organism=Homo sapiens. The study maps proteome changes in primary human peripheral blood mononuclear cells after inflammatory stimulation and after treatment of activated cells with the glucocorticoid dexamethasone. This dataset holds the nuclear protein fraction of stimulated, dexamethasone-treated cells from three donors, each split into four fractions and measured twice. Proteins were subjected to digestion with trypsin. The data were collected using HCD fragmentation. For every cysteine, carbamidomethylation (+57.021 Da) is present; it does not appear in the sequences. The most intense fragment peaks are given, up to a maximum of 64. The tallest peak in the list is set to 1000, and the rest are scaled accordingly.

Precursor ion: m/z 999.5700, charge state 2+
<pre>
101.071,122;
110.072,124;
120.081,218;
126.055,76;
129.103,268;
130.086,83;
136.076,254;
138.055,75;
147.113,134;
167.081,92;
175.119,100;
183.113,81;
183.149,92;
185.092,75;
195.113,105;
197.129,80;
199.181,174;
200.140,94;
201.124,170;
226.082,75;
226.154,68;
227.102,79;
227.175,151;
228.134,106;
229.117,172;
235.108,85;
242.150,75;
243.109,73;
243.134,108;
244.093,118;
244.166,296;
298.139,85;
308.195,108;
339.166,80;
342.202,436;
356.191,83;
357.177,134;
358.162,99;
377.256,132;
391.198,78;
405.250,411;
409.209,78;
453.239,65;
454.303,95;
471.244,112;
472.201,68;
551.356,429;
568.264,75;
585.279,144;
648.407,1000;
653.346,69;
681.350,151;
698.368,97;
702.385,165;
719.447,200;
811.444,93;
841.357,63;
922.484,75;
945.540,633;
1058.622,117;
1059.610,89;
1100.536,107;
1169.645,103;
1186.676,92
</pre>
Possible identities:
- LLDLENIQIPEAPPPIPK isolated at M+1	probable, 90%
Molecular formula: C93H153N21O27
Calculated monoisotopic mass: 1996.1245 Da
Explained intensity: 73%
Stretches of unproven order: L4-N6, P10-E11, P15-I16
Peak annotations: y1 = 147.113, y2 = 244.166, y4 = 454.303, y5 = 551.356, y6 = 648.407, y7 = 719.447, y9 = 945.540, y10 = 1058.622, y11 = 1186.676, b2 = 227.175, b3 = 342.202, b6 = 698.368, y1-H2O = 129.103, y1-NH3 = 130.086, y2-H2O = 226.154, y11-NH3 = 1169.645, b6-NH3 = 681.350, b8-NH3 = 922.484, a2 = 199.181, PP internal = 195.113, NI-CO internal = 200.140, LD-CO internal = 201.124, EN-H2O internal = 226.082, PE internal = 227.102, NI internal = 228.134, LD internal = 229.117, IQ internal = 242.150, LE internal = 243.134, EN internal = 244.093, PEA internal = 298.139, PPI internal = 308.195, LEN-H2O internal = 339.166, NIQ internal = 356.191, LEN internal = 357.177, DLE internal = 358.162, PPPI internal = 405.250, LDLE internal = 471.244, DLEN internal = 472.201, imm(Q) = 101.071